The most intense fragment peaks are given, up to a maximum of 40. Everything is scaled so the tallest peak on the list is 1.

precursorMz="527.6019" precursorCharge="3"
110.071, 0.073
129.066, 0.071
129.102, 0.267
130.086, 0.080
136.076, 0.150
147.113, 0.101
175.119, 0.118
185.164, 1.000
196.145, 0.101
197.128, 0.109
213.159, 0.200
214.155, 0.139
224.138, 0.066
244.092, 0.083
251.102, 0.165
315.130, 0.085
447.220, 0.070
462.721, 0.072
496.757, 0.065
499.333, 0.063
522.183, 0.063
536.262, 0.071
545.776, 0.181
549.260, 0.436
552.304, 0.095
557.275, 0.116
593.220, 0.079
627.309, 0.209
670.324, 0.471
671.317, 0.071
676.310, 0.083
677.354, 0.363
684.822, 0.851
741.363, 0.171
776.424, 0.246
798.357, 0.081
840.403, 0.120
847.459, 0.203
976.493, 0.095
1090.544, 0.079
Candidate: VIDYNEAVKGESTR - secure
Molecular formula: C67H109N19O25; Precursor error: -0.2 ppm; Explained intensity: 64%; Bond coverage: 10 of 13; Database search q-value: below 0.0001; Source protein: acetate--CoA ligase (BATR1942_12650, A0ABM5M020); Taxon: Bacillus atrophaeus; Observed mass: 1579.784 Da; Order taken from the database: G10-T13
Marked peaks:
175.119 → y1
549.260 → y5
677.354 → y6
776.424 → y7
847.459 → y8
976.493 → y9
1090.544 → y10
545.776 → y10^2
627.309 → y11^2
684.822 → y12^2
741.363 → y13^2
213.159 → b2
676.310 → y12-NH3^2
185.164 → a2
244.092 → NE internal
315.130 → NEA internal
522.183 → DYNE internal
136.076 → imm. Y

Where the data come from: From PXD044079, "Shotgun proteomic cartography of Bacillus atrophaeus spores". This one is from Bacillus atrophaeus ATCC 9372. Experimental condition: strain: ATCC 9372; material: spores; extract: SDS-PAGE single band, trypsin digest. Protease for the digest: trypsin. Spectra from Q Exactive HF.